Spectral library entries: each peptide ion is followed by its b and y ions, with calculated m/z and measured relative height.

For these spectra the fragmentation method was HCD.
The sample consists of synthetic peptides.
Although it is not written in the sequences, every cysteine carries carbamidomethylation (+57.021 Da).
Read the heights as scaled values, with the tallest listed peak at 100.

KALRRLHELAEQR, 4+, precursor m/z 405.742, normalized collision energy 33
745.3839	2 <y6>
659.3911	3 <b11++>
616.3413	13 <y5>
594.8698	9 <b10++>
576.3176	1 <y9++>
559.3513	11 <b9++>
503.2572	80 <y4>
502.8092	62 <b8++>
497.9549	64 <y12+++>
474.2759	6 <y11+++>
438.2879	23 <b7++>
432.2201	71 <y3>
396.9156	2 <b10+++>
373.2366	6 <b9+++>
369.7585	2 <b6++>
335.5419	14 <b8+++>
313.2234	2 <b3>
308.6743	5 <y5++>
303.1775	100 <y2>
292.5277	2 <b7+++>
252.1323	3 <y4++>
175.1190	41 <y1>

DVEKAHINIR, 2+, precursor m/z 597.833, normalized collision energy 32
1020.5472	2 <b9>
980.5636	23 <y8>
907.4632	2 <b8>
851.5210	34 <y7>
793.4203	5 <b7>
723.4260	100 <y6>
680.3362	8 <b6>
652.3889	77 <y5>
543.2773	21 <b5>
540.3196	26 <y9++>
515.3300	29 <y4>
490.7854	45 <y8++>
472.2402	4 <b4>
454.2352	2 <b8++>
426.2641	48 <y7++>
402.2459	17 <y3>
362.2166	9 <y6++>
344.1452	9 <b3>
326.6981	10 <y5++>
288.2030	3 <y2>
215.1026	30 <b2>
175.1190	26 <y1>

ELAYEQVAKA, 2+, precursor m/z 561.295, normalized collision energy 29
992.5411	15 <y9>
879.4570	100 <y8>
808.4199	65 <y7>
645.3566	60 <y6>
516.3140	28 <y5>
440.2322	5 <y8++>
404.7136	12 <y7++>
388.2554	15 <y4>
314.1711	10 <b3>
289.1870	23 <y3>
243.1339	34 <b2>
218.1499	38 <y2>

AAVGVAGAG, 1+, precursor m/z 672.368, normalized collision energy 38
597.3355	2 <b8>
530.2933	3 <y7>
526.2984	6 <b7>
469.2769	5 <b6>
431.2249	3 <y6>
398.2398	25 <b5>
374.2034	3 <y5>
299.1714	100 <b4>
275.1350	13 <y4>
242.1499	11 <b3>
204.0979	6 <y3>
147.0764	6 <y2>
143.0815	5 <b2>